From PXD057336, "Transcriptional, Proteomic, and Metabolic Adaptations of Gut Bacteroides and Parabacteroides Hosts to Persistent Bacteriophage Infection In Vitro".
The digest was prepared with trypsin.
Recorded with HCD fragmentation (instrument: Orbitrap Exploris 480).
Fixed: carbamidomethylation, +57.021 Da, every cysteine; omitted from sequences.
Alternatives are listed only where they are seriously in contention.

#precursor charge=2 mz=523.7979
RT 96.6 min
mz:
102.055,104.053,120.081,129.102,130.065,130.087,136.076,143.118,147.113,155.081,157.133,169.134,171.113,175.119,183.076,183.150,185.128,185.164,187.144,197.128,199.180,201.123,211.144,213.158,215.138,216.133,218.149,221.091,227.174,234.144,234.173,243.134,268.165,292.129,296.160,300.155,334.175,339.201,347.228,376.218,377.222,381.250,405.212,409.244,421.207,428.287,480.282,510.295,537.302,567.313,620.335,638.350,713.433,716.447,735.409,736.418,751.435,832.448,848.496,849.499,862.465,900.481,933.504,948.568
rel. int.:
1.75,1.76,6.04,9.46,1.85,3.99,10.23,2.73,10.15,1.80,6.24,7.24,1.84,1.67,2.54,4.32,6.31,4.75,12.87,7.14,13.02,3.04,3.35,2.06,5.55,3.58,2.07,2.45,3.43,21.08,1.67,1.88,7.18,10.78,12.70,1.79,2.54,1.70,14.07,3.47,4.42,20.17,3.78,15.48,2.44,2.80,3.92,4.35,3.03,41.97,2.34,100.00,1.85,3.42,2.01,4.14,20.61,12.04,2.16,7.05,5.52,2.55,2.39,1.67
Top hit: [-17.0265]-QALIAGYLSK 99%
PTMs: cyclisation to pyroglutamate on the N-terminus | Calculated mass: 1045.5808 Da | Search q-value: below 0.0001
Fragment assignments: y1-H2O at 129.102, y1-NH3 at 130.087, immonium Y at 136.076, y1 at 147.113, a2 at 155.081, internal AL-CO at 157.133, b2 at 183.076, internal AL at 185.128, internal LI-CO at 199.180, internal LS at 201.123, y2-H2O at 216.133, internal GY at 221.091, internal LI at 227.174, y2 at 234.144, a3 at 268.165, internal AGY at 292.129, b3 at 296.160, internal GYL at 334.175, y3 at 347.228, y7++ at 376.218, a4 at 381.250, internal IAGY at 405.212, b4 at 409.244, internal GYLS at 421.207, b5 at 480.282, y4 at 510.295, b6 at 537.302, y5 at 567.313, y6-H2O at 620.335, y6 at 638.350, y7 at 751.435, b9 at 900.481